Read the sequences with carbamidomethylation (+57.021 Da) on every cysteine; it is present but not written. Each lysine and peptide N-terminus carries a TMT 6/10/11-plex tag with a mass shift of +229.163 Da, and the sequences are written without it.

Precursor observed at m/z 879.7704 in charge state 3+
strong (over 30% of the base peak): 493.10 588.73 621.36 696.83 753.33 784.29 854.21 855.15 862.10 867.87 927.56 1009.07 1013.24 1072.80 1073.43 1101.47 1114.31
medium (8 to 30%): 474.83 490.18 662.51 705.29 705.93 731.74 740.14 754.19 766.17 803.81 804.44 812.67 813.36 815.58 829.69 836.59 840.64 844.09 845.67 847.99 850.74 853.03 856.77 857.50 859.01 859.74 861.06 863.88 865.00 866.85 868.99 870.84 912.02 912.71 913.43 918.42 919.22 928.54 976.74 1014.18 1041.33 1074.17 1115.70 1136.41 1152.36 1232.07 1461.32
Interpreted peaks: 493.10 [y4] | 621.36 [y5] | 784.29 [y6] | 1013.24 [y8] | 1114.31 [y9] | 731.74 [y12(2+)] | 588.73 [b9(2+)] | 662.51 [b10(2+)] | 705.93 [b11(2+)] | 813.36 [b13(2+)] | 863.88 [b14(2+)] | 927.56 [b15(2+)] | 1009.07 [b16(2+)] | 1073.43 [b17(2+)] | 1101.47 [b18(2+)] | 1152.36 [b19(2+)] | 1232.07 [b20(2+)] | 696.83 [b11-H2O(2+)] | 753.33 [b12-H2O(2+)] | 803.81 [b13-H2O(2+)] | 918.42 [b15-H2O(2+)] | 1014.18 [y8 M+1]
Peptide matches:
1. LHDGPNDVVFSITTQYQGTCR	99%
PTMs: only the fixed ones
Monoisotopic mass: 2636.2856 Da
Precursor error: +1.4 ppm
Matched intensity: 47%
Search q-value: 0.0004
Measured neutral mass: 2636.289 Da
Stretches of unproven order: L1-V9

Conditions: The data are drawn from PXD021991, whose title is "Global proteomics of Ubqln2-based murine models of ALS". The study covers Homo sapiens and Mus musculus. Sample details: material: hippocampus; tmt channels: Ubqln2 knockout and wild type littermates mixed; method: TMT10-plex SPS-MS3, Orbitrap Fusion; fraction: 9. The digestion used trypsin. The spectra were recorded with CID fragmentation. The fragment scans are low resolution (about ±0.5 m/z).